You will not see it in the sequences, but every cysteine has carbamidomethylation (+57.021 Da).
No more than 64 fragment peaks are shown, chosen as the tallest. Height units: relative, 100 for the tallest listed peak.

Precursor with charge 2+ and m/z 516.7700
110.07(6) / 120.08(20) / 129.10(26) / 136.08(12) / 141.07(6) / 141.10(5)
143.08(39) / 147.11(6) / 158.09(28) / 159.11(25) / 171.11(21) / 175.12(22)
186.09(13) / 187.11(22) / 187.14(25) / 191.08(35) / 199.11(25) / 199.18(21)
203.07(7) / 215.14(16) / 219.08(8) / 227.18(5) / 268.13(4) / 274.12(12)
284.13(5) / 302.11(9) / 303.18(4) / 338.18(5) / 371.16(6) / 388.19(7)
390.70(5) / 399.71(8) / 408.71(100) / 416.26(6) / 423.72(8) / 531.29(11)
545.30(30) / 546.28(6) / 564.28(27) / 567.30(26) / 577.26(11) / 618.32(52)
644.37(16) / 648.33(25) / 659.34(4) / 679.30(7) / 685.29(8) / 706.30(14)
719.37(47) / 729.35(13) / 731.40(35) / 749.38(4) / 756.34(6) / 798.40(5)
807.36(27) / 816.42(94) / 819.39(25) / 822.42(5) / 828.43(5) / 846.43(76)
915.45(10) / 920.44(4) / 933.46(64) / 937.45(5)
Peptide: VSDSVEQLR
Certainty: firm
Mods: none; Error: +0.7 ppm; Share of listed intensity explained: 29%; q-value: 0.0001; Measured neutral mass: 1031.525 Da
Labelled peaks: y1-NH3 = 158.09; a2 = 159.11; y1 = 175.12; b2 = 187.11; b3-H2O = 284.13; b4-H2O = 371.16; y3 = 416.26; y7++ = 423.72; y4 = 545.30; y5 = 644.37; y6 = 731.40; y7-H2O = 828.43; y7 = 846.43; y8-H2O = 915.45; y8 = 933.46
Apparently also in the isolation window: SMPTSGALDR (2+), giving b2 = 219.08; y5 = 531.29; y6 = 618.32; y7 = 719.37; y8 = 816.42

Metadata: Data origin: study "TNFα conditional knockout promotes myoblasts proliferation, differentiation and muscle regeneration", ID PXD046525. The sample analysed here came from Mus musculus. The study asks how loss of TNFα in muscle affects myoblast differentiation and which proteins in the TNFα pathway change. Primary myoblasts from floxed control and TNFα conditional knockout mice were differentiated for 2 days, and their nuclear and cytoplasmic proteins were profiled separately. Sample details: material: primary myoblasts; genotype: floxed control (Tnf flox); time: 2 days differentiation; extract: cytoplasmic protein fraction. Digestion: trypsin. Instrument used: Orbitrap Exploris 480. Fragmentation used: HCD.